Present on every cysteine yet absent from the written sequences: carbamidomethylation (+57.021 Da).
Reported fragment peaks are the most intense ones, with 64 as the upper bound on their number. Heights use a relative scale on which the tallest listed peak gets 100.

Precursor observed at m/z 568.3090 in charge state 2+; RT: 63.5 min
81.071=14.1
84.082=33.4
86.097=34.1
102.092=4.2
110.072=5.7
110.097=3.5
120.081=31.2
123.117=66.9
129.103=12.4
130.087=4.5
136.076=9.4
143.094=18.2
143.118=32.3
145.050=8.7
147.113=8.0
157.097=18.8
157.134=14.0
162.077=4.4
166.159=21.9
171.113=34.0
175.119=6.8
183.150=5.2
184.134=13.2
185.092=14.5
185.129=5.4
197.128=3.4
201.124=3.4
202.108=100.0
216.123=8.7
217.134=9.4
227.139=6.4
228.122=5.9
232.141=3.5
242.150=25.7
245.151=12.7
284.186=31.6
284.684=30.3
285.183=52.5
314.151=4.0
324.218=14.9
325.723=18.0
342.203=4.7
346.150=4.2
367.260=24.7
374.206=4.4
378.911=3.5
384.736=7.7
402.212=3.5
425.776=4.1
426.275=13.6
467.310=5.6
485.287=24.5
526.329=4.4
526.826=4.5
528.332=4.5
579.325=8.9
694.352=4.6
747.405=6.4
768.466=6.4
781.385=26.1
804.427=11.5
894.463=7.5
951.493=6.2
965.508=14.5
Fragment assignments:
m/z 175.119: y1 +R
m/z 232.141: y2 +G
m/z 579.325: y5 +SLF
m/z 694.352: y6 +D
m/z 781.385: y7 +S
m/z 894.463: y8 +I
m/z 965.508: y9 +A
m/z 171.113: b2 +AV
m/z 242.150: b3 +A
m/z 143.118: a2
m/z 86.097: immonium L/I
m/z 120.081: immonium F
Assignment: AVAISDSLFGR
How sure: 99%
Formula: C50H82N14O16; Precursor mass error: +0.1 ppm; Bonds covered: 7 of 10; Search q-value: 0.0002; Measured neutral mass: 1134.603 Da; Order taken from the database: A1-V2, S7-F9

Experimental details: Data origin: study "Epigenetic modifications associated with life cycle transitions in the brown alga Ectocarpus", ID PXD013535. Sample from Ectocarpus siliculosus. Digestion enzyme: trypsin. Acquisition details: instrument Q Exactive HF-X, fragmentation HCD.